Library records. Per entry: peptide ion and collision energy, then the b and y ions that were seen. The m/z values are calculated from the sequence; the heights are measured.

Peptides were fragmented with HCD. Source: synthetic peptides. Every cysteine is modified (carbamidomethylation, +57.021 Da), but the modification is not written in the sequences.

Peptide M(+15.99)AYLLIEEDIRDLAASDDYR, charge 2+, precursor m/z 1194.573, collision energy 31
175.1190/10 <y(1)>,
338.1823/100 <y(2)>,
382.1431/4 <b(3)>,
453.2092/17 <y(3)>,
495.2272/4 <b(4)>,
608.3112/5 <b(5)>,
647.8229/30 <y(11)++>,
705.3364/3 <y(12)++>,
769.8577/5 <y(13)++>,
910.4265/15 <y(8)>,
1025.4534/4 <y(9)>,
1121.0553/6 <y(19)++>,
1294.6385/11 <y(11)>,
1935.9368/5 <b(17)>

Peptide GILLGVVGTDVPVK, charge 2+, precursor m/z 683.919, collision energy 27
147.1128/5 <y(1)>,
171.1128/21 <b(2)>,
246.1812/1 <y(2)>,
284.1969/100 <b(3)>,
343.2340/55 <y(3)>,
397.2809/13 <b(4)>,
407.7371/1 <y(8)++>,
442.3024/13 <y(4)>,
454.3024/10 <b(5)>,
457.2713/1 <y(9)++>,
485.7820/1 <y(10)++>,
542.3240/5 <y(11)++>,
553.3708/21 <b(6)>,
557.3293/4 <y(5)>,
598.8661/4 <y(12)++>,
652.4392/8 <b(7)>,
655.4081/1 <y(13)++>,
658.3770/8 <y(6)>,
709.4607/2 <b(8)>,
715.3985/52 <y(7)>,
810.5084/1 <b(9)>,
814.4669/49 <y(8)>,
913.5353/13 <y(9)>,
925.5353/2 <b(10)>,
970.5568/64 <y(10)>,
1024.6038/2 <b(11)>,
1083.6409/18 <y(11)>,
1121.6565/1 <b(12)>,
1196.7249/3 <y(12)>,
1220.7249/1 <b(13)>

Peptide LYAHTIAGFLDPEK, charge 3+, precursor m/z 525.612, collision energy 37
147.1128/15 <y(1)>,
276.1554/8 <y(2)>,
277.1547/4 <b(2)>,
373.2082/100 <y(3)>,
485.2507/6 <b(4)>,
488.2351/22 <y(4)>,
586.2984/15 <b(5)>,
601.3192/16 <y(5)>,
614.3220/3 <y(11)++>,
699.3824/4 <b(6)>,
748.3876/4 <y(6)>,
770.4196/3 <b(7)>,
805.4091/15 <y(7)>,
827.4410/8 <b(8)>,
876.4462/12 <y(8)>,
974.5094/5 <b(9)>,
989.5302/5 <y(9)>,
1090.5779/7 <y(10)>

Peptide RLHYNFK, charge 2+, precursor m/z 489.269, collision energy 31
147.1128/100 <y(1)>,
270.1924/9 <b(2)>,
294.1812/59 <y(2)>,
342.6824/87 <b(5)++>,
407.2514/36 <b(3)>,
408.2242/13 <y(3)>,
416.2166/19 <b(6)++>,
570.3147/36 <b(4)>,
684.3576/74 <b(5)>,
831.4260/28 <b(6)>

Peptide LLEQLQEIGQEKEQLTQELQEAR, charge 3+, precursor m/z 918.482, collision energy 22
175.1190/7 <y(1)>,
227.1754/31 <b(2)>,
246.1561/12 <y(2)>,
356.2180/16 <b(3)>,
375.1987/14 <y(3)>,
437.2249/3 <y(7)++>,
484.2766/21 <b(4)>,
487.7487/7 <y(8)++>,
503.2572/16 <y(4)>,
544.2908/3 <y(9)++>,
597.3607/27 <b(5)>,
608.3200/3 <y(10)++>,
616.3413/17 <y(5)>,
705.3854/2 <b(12)++>,
725.4192/11 <b(6)>,
736.8888/14 <y(12)++>,
745.3839/20 <y(6)>,
769.9067/8 <b(13)++>,
801.4101/16 <y(13)++>,
833.9360/24 <b(14)++>,
854.4618/22 <b(7)>,
865.4394/11 <y(14)++>,
873.4424/22 <y(7)>,
890.4780/26 <b(15)++>,
893.9501/100 <y(15)++>,
941.0018/9 <b(16)++>,
950.4922/40 <y(16)++>,
967.5459/25 <b(8)>,
974.4902/39 <y(8)>,
1005.0311/8 <b(17)++>,
1015.0134/37 <y(17)++>,
1024.5674/4 <b(9)>,
1069.5524/10 <b(18)++>,
1079.0427/62 <y(18)++>,
1087.5742/15 <y(9)>,
1126.0945/7 <b(19)++>,
1135.5848/35 <y(19)++>,
1152.6259/5 <b(10)>,
1190.1238/4 <b(20)++>,
1199.6140/26 <y(20)++>,
1215.6328/7 <y(10)>,
1254.6450/5 <b(21)++>,
1264.1354/42 <y(21)++>,
1281.6685/5 <b(11)>,
1290.1636/3 <b(22)++>,
1320.6774/2 <y(22)++>,
1344.6754/3 <y(11)>,
1409.7634/2 <b(12)>,
1538.8060/3 <b(13)>

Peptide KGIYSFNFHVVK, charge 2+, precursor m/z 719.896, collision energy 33
147.1128/32 <y(1)>,
186.1237/14 <b(2)>,
246.1812/37 <y(2)>,
299.2078/25 <b(3)>,
345.2496/14 <y(3)>,
462.2711/12 <b(4)>,
482.3085/15 <y(4)>,
547.7745/100 <b(9)++>,
549.3031/4 <b(5)>,
597.3087/32 <b(10)++>,
627.3375/3 <y(10)++>,
629.3770/7 <y(5)>,
646.8430/13 <b(11)++>,
655.8482/7 <y(11)++>,
696.3715/5 <b(6)>,
743.4199/10 <y(6)>,
810.4145/12 <b(7)>,
890.4883/7 <y(7)>,
957.4828/55 <b(8)>,
977.5203/24 <y(8)>,
1094.5417/21 <b(9)>,
1140.5836/34 <y(9)>,
1193.6102/17 <b(10)>,
1253.6677/8 <y(10)>,
1292.6786/3 <b(11)>,
1310.6892/23 <y(11)>

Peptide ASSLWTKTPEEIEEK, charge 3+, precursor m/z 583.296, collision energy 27
147.1128/38 <y(1)>,
159.0764/47 <b(2)>,
203.1026/5 <y(3)++>,
246.1084/11 <b(3)>,
276.1554/14 <y(2)>,
359.1925/6 <b(4)>,
405.1980/5 <y(3)>,
437.2137/35 <y(7)++>,
487.7375/8 <y(8)++>,
518.2820/14 <y(4)>,
545.2719/10 <b(5)>,
551.2824/18 <b(10)++>,
551.7850/21 <y(9)++>,
602.3088/39 <y(10)++>,
646.3195/8 <b(6)>,
647.3246/8 <y(5)>,
695.3484/100 <y(11)++>,
751.8905/24 <y(12)++>,
795.4065/42 <y(13)++>,
838.9225/21 <y(14)++>,
873.4200/35 <y(7)>,
974.4677/17 <y(8)>